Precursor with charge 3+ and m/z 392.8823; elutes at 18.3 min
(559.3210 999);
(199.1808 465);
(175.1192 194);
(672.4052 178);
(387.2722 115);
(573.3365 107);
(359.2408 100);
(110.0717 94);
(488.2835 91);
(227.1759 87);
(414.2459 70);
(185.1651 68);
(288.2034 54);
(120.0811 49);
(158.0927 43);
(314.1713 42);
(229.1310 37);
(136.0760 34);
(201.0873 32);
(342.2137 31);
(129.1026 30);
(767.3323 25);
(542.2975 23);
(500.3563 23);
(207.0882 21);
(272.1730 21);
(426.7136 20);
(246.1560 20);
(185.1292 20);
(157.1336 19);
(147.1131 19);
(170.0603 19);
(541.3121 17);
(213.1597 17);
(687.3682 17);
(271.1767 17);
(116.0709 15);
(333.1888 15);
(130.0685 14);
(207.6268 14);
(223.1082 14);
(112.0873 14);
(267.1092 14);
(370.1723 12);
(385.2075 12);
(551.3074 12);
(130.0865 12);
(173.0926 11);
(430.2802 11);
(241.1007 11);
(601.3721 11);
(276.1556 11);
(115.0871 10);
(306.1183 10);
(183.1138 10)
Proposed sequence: (+26.02)-QMQVLHPAAR
Conf.: 0.35
Fragment ions: y1 (175.1192) | y2 (246.1560) | y4 (414.2459) | y4++ (207.6268) | y5 (551.3074) | y5++ (276.1556) | y1-NH3 (158.0927) | y2-NH3 (229.1310) | H immonium (110.0717) | R-NH3 immonium (112.0873)

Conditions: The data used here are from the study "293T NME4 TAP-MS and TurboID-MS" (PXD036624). Sampled organism(s): Homo sapiens. Proteins were subjected to digestion with trypsin. Fragmentation was carried out by HCD, with Q Exactive HF as the instrument.